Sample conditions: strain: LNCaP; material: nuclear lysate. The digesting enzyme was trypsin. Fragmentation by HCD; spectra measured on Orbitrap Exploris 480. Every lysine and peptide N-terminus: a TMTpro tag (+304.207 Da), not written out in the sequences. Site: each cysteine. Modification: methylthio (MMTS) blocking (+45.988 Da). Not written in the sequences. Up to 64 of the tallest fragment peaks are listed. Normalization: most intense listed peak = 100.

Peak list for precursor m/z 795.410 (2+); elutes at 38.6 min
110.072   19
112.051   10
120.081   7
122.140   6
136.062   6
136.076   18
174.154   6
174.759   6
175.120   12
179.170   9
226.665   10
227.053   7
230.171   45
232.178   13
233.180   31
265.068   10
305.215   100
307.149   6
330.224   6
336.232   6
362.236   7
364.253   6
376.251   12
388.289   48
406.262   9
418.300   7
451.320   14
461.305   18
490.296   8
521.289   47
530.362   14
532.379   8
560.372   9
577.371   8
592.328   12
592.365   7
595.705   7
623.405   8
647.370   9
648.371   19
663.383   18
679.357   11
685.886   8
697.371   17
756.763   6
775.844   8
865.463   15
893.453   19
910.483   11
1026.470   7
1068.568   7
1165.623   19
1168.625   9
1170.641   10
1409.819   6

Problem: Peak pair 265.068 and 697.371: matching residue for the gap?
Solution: The gap comes to 432.303. The residue that fits is lysine (K) with a TMTpro tag, residue mass 432.302.

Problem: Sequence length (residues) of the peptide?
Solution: The peptide has 9 residues.

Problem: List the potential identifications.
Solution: TDASDVKPC - 98%

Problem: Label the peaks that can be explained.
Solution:
m/z 305.215: intact tag
m/z 521.289: b2
m/z 893.453: b6
m/z 663.383: b7^2
m/z 697.371: y3
m/z 865.463: a6
m/z 592.328: b3
m/z 679.357: b4
m/z 265.068: y2
m/z 406.262: b1